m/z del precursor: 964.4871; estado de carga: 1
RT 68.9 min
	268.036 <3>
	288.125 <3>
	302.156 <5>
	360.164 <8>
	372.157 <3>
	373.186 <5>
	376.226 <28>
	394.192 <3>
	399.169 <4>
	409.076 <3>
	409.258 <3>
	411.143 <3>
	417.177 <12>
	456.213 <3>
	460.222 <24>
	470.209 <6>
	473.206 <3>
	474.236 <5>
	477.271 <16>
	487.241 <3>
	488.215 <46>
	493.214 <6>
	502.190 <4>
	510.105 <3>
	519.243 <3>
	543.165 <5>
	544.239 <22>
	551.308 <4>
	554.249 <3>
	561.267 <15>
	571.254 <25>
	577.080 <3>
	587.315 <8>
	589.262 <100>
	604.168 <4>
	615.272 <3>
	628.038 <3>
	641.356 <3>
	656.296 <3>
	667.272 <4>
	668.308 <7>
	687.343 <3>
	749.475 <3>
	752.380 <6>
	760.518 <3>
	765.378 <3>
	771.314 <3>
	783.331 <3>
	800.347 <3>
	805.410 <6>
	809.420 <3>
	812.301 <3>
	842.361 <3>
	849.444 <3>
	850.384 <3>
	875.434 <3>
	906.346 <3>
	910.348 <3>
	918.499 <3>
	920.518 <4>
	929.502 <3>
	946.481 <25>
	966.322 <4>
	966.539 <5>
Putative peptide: DPFGATPFI
Posterior probability: 99%
Competing matches: -
Modified residues: none | Chemical formula: C47H65N9O13 | Precursor error: +10.0 ppm | Bond coverage: 6 of 8 | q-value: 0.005 | Protein: Diacylglycerol kinase eta (DGKH, Q86XP1) | Protein positions: 747-755
Peak labels: 360.164: b3 | 373.186: int(PFGA) | 376.226: y3 | 399.169: b4-H2O | 417.177: b4 | 460.222: a5 | 470.209: b5-H2O | 474.236: int(PFGAT) | 477.271: y4 | 488.215: b5 | 561.267: a6 | 571.254: b6-H2O | 587.315: y6-H2O | 589.262: b6 | 668.308: b7-H2O | 752.380: y7 | 849.444: y8 | 946.481: prec-H2O

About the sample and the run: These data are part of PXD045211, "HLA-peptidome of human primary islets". The origin of the sample is Homo sapiens. Conditions of this sample: material: pancreatic islets; clinical group: non-diabetic donor; treatment: none (untreated); extract: HLA class I-bound peptides (W6/32 immunoprecipitation). No digest: the peptides were measured without adding a protease. The instrument in this experiment was timsTOF SCP.